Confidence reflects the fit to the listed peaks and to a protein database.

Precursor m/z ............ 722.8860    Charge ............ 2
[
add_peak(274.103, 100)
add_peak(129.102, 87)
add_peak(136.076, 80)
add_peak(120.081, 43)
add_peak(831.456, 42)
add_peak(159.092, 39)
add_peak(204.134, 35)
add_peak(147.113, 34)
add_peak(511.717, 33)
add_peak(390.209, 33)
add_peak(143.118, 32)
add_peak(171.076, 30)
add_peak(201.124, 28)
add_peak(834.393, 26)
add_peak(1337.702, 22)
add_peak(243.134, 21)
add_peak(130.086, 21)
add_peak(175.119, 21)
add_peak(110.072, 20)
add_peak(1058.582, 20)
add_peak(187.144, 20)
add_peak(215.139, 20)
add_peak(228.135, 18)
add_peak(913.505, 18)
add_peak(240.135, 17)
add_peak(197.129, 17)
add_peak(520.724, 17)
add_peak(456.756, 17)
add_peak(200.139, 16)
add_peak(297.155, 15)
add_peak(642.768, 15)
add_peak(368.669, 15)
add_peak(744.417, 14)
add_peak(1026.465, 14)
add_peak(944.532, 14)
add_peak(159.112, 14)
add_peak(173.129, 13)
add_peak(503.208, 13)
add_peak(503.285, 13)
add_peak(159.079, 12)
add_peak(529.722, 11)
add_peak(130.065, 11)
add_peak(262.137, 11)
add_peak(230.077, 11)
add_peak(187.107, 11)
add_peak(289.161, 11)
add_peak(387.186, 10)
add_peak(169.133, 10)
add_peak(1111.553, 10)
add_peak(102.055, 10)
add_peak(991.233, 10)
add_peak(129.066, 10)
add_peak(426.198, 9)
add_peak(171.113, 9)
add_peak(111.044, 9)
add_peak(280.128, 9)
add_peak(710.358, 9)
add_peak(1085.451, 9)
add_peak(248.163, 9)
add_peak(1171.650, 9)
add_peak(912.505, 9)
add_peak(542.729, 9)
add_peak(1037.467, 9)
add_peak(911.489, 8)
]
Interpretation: TD[Carbamidomethyl]LNLSGALIQDK
Assignment confidence: leaning, 65%
Other candidates: [Carbamidomethyl]-TDLNLSGALIQDK (doubtful, 20%)
Localization is not certain.
Neutral mass: 1443.757 Da
Peak annotations (first sequence):
[
add_peak(274.103, 100) [b2+]
add_peak(129.102, 87) [y1-H2O+]
add_peak(136.076, 80) [none]
add_peak(120.081, 43) [none]
add_peak(831.456, 42) [y8+]
add_peak(159.092, 39) [none]
add_peak(204.134, 35) [none]
add_peak(147.113, 34) [y1+]
add_peak(511.717, 33) [none]
add_peak(390.209, 33) [none]
add_peak(143.118, 32) [none]
add_peak(171.076, 30) [none]
add_peak(201.124, 28) [none]
add_peak(834.393, 26) [none]
add_peak(1337.702, 22) [none]
add_peak(243.134, 21) [none]
add_peak(130.086, 21) [y1-NH3+]
add_peak(175.119, 21) [none]
add_peak(110.072, 20) [none]
add_peak(1058.582, 20) [y10+]
add_peak(187.144, 20) [none]
add_peak(215.139, 20) [none]
add_peak(228.135, 18) [none]
add_peak(913.505, 18) [none]
add_peak(240.135, 17) [none]
add_peak(197.129, 17) [none]
add_peak(520.724, 17) [none]
add_peak(456.756, 17) [none]
add_peak(200.139, 16) [none]
add_peak(297.155, 15) [none]
add_peak(642.768, 15) [none]
add_peak(368.669, 15) [none]
add_peak(744.417, 14) [y7+]
add_peak(1026.465, 14) [none]
add_peak(944.532, 14) [y9+]
add_peak(159.112, 14) [none]
add_peak(173.129, 13) [none]
add_peak(503.208, 13) [none]
add_peak(503.285, 13) [y4+]
add_peak(159.079, 12) [none]
add_peak(529.722, 11) [none]
add_peak(130.065, 11) [none]
add_peak(262.137, 11) [y2+]
add_peak(230.077, 11) [none]
add_peak(187.107, 11) [none]
add_peak(289.161, 11) [none]
add_peak(387.186, 10) [b3+]
add_peak(169.133, 10) [none]
add_peak(1111.553, 10) [none]
add_peak(102.055, 10) [none]
add_peak(991.233, 10) [none]
add_peak(129.066, 10) [none]
add_peak(426.198, 9) [none]
add_peak(171.113, 9) [none]
add_peak(111.044, 9) [none]
add_peak(280.128, 9) [none]
add_peak(710.358, 9) [none]
add_peak(1085.451, 9) [none]
add_peak(248.163, 9) [none]
add_peak(1171.650, 9) [y11+]
add_peak(912.505, 9) [none]
add_peak(542.729, 9) [none]
add_peak(1037.467, 9) [none]
add_peak(911.489, 8) [none]
]

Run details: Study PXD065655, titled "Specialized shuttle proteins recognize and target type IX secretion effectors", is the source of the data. The biological source of the sample is Flavobacterium johnsoniae. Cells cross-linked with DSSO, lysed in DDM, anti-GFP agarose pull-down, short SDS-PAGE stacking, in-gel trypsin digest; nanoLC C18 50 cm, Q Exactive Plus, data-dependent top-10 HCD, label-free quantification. Experimental condition: strain: CJ1827 (streptomycin-resistant derivative of ATCC 17061); material: cell lysate; medium: Casitone Yeast Extract (CYE); extract: anti-GFP co-immunoprecipitation after DSSO cross-linking. Enzymatic digestion was performed using trypsin. The mass spectrometer was Q Exactive Plus. Fragment m/z values are singly charged equivalents where a charge could be assigned, and as recorded otherwise.